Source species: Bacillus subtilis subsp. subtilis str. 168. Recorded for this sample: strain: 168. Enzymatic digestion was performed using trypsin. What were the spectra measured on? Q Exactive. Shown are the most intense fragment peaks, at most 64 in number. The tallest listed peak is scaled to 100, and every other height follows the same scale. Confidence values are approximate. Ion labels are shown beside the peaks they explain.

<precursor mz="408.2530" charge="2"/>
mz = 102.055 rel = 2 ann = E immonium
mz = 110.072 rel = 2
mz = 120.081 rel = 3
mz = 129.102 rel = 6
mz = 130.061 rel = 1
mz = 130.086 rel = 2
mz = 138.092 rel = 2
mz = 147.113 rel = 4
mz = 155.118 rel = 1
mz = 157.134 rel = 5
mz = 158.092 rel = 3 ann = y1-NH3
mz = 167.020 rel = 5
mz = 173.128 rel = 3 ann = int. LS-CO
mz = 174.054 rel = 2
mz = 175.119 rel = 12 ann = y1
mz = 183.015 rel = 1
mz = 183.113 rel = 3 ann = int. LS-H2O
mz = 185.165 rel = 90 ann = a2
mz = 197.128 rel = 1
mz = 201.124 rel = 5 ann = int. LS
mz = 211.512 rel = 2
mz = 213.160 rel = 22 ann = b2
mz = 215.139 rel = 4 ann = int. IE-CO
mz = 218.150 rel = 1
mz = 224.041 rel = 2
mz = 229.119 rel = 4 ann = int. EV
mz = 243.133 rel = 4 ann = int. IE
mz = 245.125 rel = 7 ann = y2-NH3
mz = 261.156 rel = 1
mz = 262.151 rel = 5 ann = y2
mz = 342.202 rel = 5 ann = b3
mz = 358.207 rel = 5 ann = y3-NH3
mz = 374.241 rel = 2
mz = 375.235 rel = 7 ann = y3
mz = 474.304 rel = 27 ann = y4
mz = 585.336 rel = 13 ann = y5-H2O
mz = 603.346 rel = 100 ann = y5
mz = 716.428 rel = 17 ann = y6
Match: VIEVLSR
ID confidence: high
Alternatives: n/a
PTMs: none
Elemental formula: C36H66N10O11
Precursor error: +0.2 ppm
Explained intensity: 89%
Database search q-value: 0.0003
Protein: Negative regulator of genetic competence ClpC/MecB (clpC, P37571)
Protein's organism: Bacillus subtilis